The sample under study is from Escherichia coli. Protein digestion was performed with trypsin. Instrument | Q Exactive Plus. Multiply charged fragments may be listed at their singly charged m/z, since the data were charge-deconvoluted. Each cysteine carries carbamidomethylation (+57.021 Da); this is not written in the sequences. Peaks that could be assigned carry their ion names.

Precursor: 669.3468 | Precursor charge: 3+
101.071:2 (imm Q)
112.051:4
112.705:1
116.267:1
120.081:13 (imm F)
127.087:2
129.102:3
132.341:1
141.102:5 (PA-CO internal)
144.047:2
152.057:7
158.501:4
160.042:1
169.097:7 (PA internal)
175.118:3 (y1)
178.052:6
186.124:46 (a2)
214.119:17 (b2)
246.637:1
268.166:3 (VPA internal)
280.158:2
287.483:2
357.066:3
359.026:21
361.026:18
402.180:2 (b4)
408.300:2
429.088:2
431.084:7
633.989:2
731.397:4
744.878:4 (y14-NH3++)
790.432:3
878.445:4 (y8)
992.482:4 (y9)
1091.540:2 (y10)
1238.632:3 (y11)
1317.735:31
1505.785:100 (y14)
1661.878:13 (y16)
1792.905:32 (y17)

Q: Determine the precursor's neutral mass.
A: Neutral mass: 2005.019 Da; formula: (m/z − 1.00728) × 3.

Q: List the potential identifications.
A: NVMGVPAVFVNGKEFGQGR
Certainty: near certain, 99%
Other possibilities: none found

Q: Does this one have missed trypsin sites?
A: The sequence shows 1: after K13.

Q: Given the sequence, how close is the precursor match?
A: The calculated m/z is 669.3474, so the error is -0.9 ppm.